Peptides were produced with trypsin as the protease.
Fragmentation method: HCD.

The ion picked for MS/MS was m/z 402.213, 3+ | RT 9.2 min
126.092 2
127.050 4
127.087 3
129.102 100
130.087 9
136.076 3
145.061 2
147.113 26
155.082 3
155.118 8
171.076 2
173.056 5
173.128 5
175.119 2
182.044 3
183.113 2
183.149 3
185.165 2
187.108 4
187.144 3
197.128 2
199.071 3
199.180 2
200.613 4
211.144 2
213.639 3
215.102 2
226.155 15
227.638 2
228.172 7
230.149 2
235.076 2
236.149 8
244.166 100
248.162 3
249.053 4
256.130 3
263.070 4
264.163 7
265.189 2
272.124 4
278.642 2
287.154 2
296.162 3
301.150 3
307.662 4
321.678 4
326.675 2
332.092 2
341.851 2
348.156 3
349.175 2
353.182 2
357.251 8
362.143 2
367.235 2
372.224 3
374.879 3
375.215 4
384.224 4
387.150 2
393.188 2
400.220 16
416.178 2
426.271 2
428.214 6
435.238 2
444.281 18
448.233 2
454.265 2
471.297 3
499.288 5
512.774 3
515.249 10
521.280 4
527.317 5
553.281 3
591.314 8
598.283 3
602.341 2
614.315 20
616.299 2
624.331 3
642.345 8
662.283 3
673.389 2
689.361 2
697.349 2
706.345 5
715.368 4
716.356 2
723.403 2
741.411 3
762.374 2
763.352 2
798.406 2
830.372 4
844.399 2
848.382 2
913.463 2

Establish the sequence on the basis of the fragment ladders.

The uncharged mass of the precursor at m/z 402.213 (3+) is 1203.617 Da.

y series, reading in from the C-terminus, initial value water plus a proton (19.018):
y1 147.113: +128.095 = K
y2 244.166: +97.053 = P
y3 357.251: +113.085 = L/I
y4 444.281: +87.030 = S
y5 591.314: +147.033 = M(+15.99)
y6 706.345: +115.031 = D
Going from the last y ion to the whole peptide (MH+): 498.28 = an open gap

b ions read from the N-terminal end; the starting point is a proton (1.007):
b2 228.172: +227.165 = a gap (could be K + V, in either order)
b4 400.220: +172.048 = a gap (could be D + G, in either order)
b5 499.288: +99.068 = V
b6 614.315: +115.027 = D
b8 848.382: +234.067 = a gap (could be C + M, or M(+15.99) + S, in either order)
From: last b ion; to: whole peptide (MH+ - H2O); difference: 338.23 = an open gap

What the steps support is {227.165}{172.048}VDM[Oxidation]SLPK; they leave the rest open. I and L are not distinguished.

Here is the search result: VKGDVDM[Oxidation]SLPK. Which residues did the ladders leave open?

The gap of 227.165 is VK, calculated 227.163.
The gap of 172.048 is GD, calculated 172.048.
Peptide mass: 1203.617 Da (calculated).

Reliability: 0.99
Peak annotations: y1-H2O 129.102, y1-NH3 130.087, int(GD-CO) 145.061, y1 147.113, int(GD) 173.056, int(DV-CO) 187.108, b4++ 200.613, b2-NH3 211.144, y4-H2O++ 213.639, int(DV) 215.102, y2-H2O 226.155, b2 228.172, int(M[Oxidation]S) 235.076, y2 244.166, int(DM[Oxidation]) 263.070, y5-CH4SO++ 264.163, int(GDV) 272.124, y5-H2O++ 287.154, y5++ 296.162, int(KGD) 301.150, b6++ 307.662, int(M[Oxidation]SL) 348.156, y3 357.251, a4 372.224, int(GDVD) 387.150, b4 400.220, b8-NH3++ 416.178, y4-H2O 426.271, y4 444.281, b5 499.288, y10-CH4SO++ 521.280, y5-CH4SO 527.317, y10++ 553.281, y5 591.314, b6 614.315, y6-CH4SO 642.345, b7-CH4SO 697.349, y6 706.345, y7-CH4SO 741.411, b8-H2O 830.372, b8 848.382, y9-CH4SO 913.463